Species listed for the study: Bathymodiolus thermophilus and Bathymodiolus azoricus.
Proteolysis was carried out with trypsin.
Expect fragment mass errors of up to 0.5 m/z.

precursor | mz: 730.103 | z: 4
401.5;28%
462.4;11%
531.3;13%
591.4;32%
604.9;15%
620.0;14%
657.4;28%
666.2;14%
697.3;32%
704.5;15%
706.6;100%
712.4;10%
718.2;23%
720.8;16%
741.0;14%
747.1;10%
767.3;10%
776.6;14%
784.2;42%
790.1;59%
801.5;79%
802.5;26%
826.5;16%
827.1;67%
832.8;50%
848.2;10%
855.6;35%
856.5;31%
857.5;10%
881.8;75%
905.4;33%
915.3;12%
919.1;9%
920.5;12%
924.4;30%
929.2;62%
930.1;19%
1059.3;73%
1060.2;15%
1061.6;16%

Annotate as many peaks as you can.
462.4: y4, 591.4: y5 +E, 704.5: y6 +I, 801.5: y7 +P, 401.5: y7(2+), 1061.6: y9 +PY, 531.3: y9(2+), 604.9: y10(2+) +F, 747.1: y19(3+), 790.1: y20(3+) +E, 832.8: y21(3+) +Q, 881.8: y22(3+) +F, 905.4: y23(3+) +A, 924.4: y24(3+) +G, 855.6: b15(2+), 929.2: b16(2+) +F, 620.0: b16(3+), 1059.3: b18(2+) +PY, 706.6: b18(3+), 776.6: b20(3+) +PI, 915.3: b24(3+), 802.5: y7 M+1

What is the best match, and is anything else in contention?
FGAFQEETGQGPHWHFPYPIESLSR (confidence 0.90)

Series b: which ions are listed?
b15, b16, b18, b20 and b24.

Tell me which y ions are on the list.
y4, y5, y6, y7, y9, y10, y19, y20, y21, y22, y23 and y24.

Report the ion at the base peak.
m/z 706.6, ion b18(3+), the first 18 residues (FGAFQEETGQGPHWHFPY), charge 3+.